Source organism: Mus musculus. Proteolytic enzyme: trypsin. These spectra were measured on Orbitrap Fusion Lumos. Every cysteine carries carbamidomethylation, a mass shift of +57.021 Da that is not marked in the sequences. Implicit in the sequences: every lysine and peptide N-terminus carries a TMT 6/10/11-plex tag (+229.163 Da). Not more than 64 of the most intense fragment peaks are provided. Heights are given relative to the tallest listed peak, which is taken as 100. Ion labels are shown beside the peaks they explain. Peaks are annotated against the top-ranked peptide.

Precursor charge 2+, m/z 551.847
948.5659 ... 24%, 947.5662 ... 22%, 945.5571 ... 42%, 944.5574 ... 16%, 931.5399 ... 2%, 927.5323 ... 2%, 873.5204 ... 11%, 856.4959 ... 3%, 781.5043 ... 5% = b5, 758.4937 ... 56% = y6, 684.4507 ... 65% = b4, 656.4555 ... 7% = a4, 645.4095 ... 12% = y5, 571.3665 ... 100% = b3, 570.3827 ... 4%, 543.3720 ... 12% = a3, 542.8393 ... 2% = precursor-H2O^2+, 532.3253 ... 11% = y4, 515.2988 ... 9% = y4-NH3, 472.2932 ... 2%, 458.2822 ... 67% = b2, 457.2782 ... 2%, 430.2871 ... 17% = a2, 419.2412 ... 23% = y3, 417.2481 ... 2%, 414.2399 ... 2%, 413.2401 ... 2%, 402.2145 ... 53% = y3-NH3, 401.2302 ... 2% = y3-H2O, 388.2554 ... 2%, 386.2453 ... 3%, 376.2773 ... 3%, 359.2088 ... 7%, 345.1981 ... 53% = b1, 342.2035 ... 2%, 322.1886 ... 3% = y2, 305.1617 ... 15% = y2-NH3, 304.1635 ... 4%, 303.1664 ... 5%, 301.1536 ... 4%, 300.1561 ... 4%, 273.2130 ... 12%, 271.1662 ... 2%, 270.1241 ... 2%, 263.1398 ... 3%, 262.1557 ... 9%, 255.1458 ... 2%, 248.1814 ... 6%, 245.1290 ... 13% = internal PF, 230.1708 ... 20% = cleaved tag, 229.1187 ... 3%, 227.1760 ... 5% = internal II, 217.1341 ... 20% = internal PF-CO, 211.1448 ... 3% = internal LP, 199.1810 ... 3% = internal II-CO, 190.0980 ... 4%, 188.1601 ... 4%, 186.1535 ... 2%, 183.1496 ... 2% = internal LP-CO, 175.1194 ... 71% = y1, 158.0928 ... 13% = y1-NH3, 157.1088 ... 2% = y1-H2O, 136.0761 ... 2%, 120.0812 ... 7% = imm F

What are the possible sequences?
DIILPFR
Certainty: 0.99
Other possibilities: -

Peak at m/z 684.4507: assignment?
The peak at m/z 684.4507 is b4: the first 4 residues (DIIL), charge 1+.

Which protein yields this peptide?
AP-2 complex subunit mu (Ap2m1, P84091), residues 282 to 288.

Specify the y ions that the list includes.
y1, y2, y3, y4, y5 and y6.

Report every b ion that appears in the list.
b1, b2, b3, b4 and b5.